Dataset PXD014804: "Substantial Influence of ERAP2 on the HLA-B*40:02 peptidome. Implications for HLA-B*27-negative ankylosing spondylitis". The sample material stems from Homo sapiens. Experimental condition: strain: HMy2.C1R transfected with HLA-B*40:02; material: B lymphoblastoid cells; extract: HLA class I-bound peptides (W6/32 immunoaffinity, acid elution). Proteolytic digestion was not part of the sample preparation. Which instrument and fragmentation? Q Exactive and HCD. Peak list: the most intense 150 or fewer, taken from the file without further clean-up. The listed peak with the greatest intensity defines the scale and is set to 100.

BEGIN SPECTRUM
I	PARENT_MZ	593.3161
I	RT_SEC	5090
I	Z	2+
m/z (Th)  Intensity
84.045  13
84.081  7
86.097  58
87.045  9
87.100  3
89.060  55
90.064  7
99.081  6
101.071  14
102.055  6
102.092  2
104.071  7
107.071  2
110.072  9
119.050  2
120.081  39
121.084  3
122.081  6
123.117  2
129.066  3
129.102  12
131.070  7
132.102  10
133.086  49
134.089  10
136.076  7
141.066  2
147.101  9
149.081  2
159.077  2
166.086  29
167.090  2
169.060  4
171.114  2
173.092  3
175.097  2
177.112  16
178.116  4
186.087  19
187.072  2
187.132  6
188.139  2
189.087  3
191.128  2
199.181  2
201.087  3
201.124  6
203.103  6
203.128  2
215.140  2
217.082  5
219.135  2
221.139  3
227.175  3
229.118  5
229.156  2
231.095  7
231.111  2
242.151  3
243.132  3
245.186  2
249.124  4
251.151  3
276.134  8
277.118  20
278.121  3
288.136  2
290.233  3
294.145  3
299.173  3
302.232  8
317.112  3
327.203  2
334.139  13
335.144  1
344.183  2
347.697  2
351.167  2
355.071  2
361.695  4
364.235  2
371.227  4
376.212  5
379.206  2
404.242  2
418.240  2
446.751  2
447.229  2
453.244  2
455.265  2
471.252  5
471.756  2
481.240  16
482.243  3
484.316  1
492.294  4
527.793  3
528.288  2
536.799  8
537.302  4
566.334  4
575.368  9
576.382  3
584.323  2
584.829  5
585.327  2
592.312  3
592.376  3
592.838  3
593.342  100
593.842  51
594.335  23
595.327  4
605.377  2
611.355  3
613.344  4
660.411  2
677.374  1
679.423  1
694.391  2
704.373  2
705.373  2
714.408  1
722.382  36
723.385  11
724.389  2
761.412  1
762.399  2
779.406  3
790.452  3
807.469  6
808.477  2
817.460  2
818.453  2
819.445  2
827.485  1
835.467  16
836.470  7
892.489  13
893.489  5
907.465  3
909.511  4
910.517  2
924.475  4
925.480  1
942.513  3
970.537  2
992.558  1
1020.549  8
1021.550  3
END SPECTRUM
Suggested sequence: TEIHIQIGQF (confident)
Bonds covered: 7 of 9
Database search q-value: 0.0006
Protein match: Origin recognition complex subunit 1 (ORC1, Q13415)
Location: 43-52
Organism: Homo sapiens
Precursor neutral mass: 1184.618 Da
Residues whose order the peaks leave open: T1-E2, I5-Q6
Assigned peaks: 84.05 imm E-H2O, 86.10 imm L/I, 87.10 imm L/I 13C, 101.07 imm Q, 102.06 imm E, 110.07 imm H, 120.08 imm F, 121.08 imm F 13C, 166.09 y(1), 167.09 y(1) 13C, 203.10 a(2), 231.10 b(2), 276.13 y(2)-H2O, 277.12 y(2)-NH3, 278.12 y(2)-NH3 13C, 294.15 y(2), 299.17 int. QIG, 334.14 y(3)-NH3, 335.14 y(3)-NH3 13C, 344.18 b(3), 351.17 y(3), 361.70 b(6)++, 364.24 int. IHI, 379.21 int. HIQ, 418.24 b(7)++, 446.75 b(8)++, 453.24 a(4), 481.24 b(4), 482.24 b(4) 13C, 492.29 int. IHIQ, 694.39 a(6), 704.37 b(6)-H2O, 705.37 b(6)-H2O 13C, 722.38 b(6), 723.39 b(6) 13C, 724.39 b(6) 13C2, 807.47 a(7), 808.48 a(7) 13C, 817.46 b(7)-H2O, 835.47 b(7), 836.47 b(7) 13C, 892.49 b(8), 893.49 b(8) 13C, 992.56 a(9), 1020.55 b(9), 1021.55 b(9) 13C